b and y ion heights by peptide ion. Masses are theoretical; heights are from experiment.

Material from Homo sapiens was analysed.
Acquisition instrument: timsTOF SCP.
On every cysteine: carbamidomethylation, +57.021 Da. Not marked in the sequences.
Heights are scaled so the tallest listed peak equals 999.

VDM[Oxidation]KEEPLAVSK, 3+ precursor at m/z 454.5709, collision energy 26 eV
234.145 539 y2
307.697 999 y6²⁺
333.213 623 y3
374.663 824 b6²⁺
404.250 694 y4
423.189 791 b7²⁺
500.787 668 y9²⁺
517.334 830 y5
574.305 675 y10²⁺
614.387 869 y6
619.276 493 b5
631.818 830 y11²⁺
743.430 422 y7
748.318 571 b6
872.472 305 y8
958.455 58 b8
1000.567 506 y9
1029.492 123 b9

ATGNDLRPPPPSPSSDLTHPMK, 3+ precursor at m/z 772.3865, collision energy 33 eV
364.688 603 b7²⁺
375.206 219 y3
413.214 999 b8²⁺
421.215 615 y7²⁺
459.183 206 b5
461.741 582 b9²⁺
510.267 417 b10²⁺
512.265 343 y4
556.774 516 y10²⁺
602.309 363 b12²⁺
613.313 223 y5
728.369 388 b7
794.395 351 y15²⁺
795.381 471 b16²⁺
851.923 380 b17²⁺
872.446 388 y16²⁺
1019.527 248 b10
1072.034 442 y20²⁺
1112.541 467 y10
1199.573 91 y11
1203.612 206 b12
1296.625 83 y12

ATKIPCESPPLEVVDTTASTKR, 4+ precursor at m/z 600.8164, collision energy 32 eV
382.717 152 y7²⁺
404.262 550 y3
414.271 680 b4
440.230 376 y8²⁺
444.218 558 b8²⁺
489.764 919 y9²⁺
491.294 999 y4
511.324 413 b5
562.331 536 y5
603.820 644 y11²⁺
660.362 695 y12²⁺
663.378 174 y6
708.888 644 y13²⁺
757.415 934 y14²⁺
764.426 333 y7
800.397 275 b7
869.440 166 b16²⁺
879.453 608 y8
887.429 355 b8
978.521 427 y9
1077.590 507 y10

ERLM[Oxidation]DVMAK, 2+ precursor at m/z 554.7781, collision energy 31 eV
218.150 554 y2
286.151 516 b2
349.190 999 y3
399.235 412 b3
448.259 354 y4
546.270 638 b4
661.297 625 b5
710.321 670 y6
760.366 574 b6
891.406 574 b7
962.443 374 b8

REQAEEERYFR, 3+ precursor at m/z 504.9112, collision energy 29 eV
286.151 145 b2
307.648 184 b5²⁺
321.180 315 y4²⁺
322.187 291 y2
372.170 107 b6²⁺
385.701 999 y5²⁺
414.210 176 b3
450.222 302 y6²⁺
485.247 708 b4
485.251 423 y3
514.741 363 b8²⁺
514.743 248 y7²⁺
550.262 187 y8²⁺
596.273 172 b9²⁺
614.289 604 b5
614.291 647 y9²⁺
669.807 205 b10²⁺
678.813 270 y10²⁺
743.332 743 b6
770.394 101 y5
872.374 218 b7

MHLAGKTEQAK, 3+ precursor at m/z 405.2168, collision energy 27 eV
269.107 452 b2
346.208 312 y3
352.701 263 y6²⁺
381.211 348 y7²⁺
382.191 512 b3
416.730 739 y8²⁺
453.228 528 b4
473.272 320 y9²⁺
475.251 435 y4
510.249 150 b5
541.801 326 y10²⁺
576.299 999 y5
638.344 118 b6
704.394 197 y6
761.415 547 y7
832.452 334 y8
945.536 298 y9

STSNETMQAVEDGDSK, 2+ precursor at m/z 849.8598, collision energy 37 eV
234.145 999 y2
276.119 437 b3
349.172 370 y3
390.162 787 b4
519.205 695 b5
521.220 522 y5
620.252 516 b6
650.263 397 y6
749.331 404 y7
751.293 443 b7
820.368 490 y8
879.351 648 b8
948.427 681 y9
950.388 370 b9
1049.457 304 b10
1079.467 404 y10
1180.515 351 y11
1293.526 364 b12

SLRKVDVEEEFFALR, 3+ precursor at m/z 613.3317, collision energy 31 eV
350.211 180 b6²⁺
485.319 589 b4
506.309 999 y4
528.788 739 b9²⁺
584.388 460 b5
653.377 809 y5
782.420 919 y6
911.462 320 y7

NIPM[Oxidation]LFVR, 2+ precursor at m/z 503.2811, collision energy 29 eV
274.187 202 y2
325.187 131 b3
421.256 184 y3
534.340 555 y4
681.375 482 y5
778.428 999 y6

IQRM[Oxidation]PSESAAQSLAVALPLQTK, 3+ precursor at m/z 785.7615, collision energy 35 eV
376.219 299 y3
435.276 368 y8²⁺
473.227 485 b8²⁺
489.303 282 y4
508.745 355 b9²⁺
544.264 999 b10²⁺
545.286 355 b4
586.356 299 y5
608.293 485 b11²⁺
634.882 368 y12²⁺
642.339 70 b5
651.809 352 b12²⁺
699.440 839 y6
708.351 219 b13²⁺
729.371 222 b6
743.870 352 b14²⁺
770.477 359 y7
793.404 359 b15²⁺
828.922 362 b16²⁺
869.545 528 y8
885.464 352 b17²⁺
940.583 451 y9
945.446 299 b8
1016.483 229 b9
1053.667 196 y10
1087.520 315 b10
1140.699 126 y11
1215.579 90 b11

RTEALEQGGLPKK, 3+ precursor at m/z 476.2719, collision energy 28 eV
372.261 516 y3
458.236 999 b4
542.366 223 y5
571.320 130 b5
599.388 527 y6
700.362 141 b6
727.446 461 y7
856.489 315 y8

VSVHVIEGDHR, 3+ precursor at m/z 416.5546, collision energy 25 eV
312.178 818 y2
382.719 543 b7²⁺
423.235 999 b4
427.205 492 y3
481.744 911 y8²⁺
484.226 611 y4
522.303 435 b5
531.278 450 y9²⁺
574.794 875 y10²⁺
613.269 839 y5
635.388 476 b6
726.353 864 y6
764.430 295 b7
825.421 771 y7
962.480 310 y8